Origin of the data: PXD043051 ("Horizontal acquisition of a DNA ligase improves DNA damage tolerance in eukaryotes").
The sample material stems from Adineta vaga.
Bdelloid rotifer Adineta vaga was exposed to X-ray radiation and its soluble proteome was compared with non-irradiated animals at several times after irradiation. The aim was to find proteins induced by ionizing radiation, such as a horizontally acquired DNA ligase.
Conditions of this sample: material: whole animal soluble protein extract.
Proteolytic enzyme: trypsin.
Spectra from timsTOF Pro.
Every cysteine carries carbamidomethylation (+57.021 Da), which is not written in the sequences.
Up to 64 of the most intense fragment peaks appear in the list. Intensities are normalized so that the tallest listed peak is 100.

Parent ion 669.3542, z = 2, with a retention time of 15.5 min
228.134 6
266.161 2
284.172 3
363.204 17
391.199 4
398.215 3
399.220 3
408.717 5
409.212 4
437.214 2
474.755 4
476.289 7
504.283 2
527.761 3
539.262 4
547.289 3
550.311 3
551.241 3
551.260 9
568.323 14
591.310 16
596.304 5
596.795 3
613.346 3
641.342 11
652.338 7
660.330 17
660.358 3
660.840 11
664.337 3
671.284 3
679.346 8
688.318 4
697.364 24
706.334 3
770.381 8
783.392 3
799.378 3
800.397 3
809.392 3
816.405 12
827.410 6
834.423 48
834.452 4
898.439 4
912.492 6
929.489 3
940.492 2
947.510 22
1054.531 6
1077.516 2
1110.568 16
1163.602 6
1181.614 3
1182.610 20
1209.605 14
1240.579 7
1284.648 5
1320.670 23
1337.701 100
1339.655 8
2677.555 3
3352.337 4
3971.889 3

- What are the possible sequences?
  * GVAYLHEGLNHK	99%

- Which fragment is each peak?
  284.17 y(2), 398.22 y(3), 568.32 y(5), 697.36 y(6), 834.42 y(7), 947.51 y(8), 1110.57 y(9), 1181.61 y(10), 591.31 y(10)^2, 228.13 b(3), 391.20 b(4), 504.28 b(5), 641.34 b(6), 770.38 b(7), 827.41 b(8), 940.49 b(9), 1054.53 b(10), 596.30 b(11)^2, 266.16 y(2)-18, 679.35 y(6)-18, 816.41 y(7)-18, 408.72 y(7)-18^2, 929.49 y(8)-18, 1163.60 y(10)-18, 809.39 b(8)-18, 363.20 a(4), 476.29 a(5), 613.35 a(6), 912.49 a(9), 660.36 p-18^2, 660.84 p-17^2, 1337.70 p, 437.21 internal LHEG

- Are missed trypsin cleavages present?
  No site was missed.

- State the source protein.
  U5 small nuclear ribonucleoprotein 200 kDa helicase (IZO911_LOCUS19312, A0A818RFC9, Adineta steineri), residues 1620 to 1631; the same sequence is also encoded elsewhere (other genes: 2).

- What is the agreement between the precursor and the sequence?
  We calculate m/z 669.3517, so the error is +3.8 ppm.

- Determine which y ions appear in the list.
  y2, y3, y5, y6, y7, y8, y9 and y10.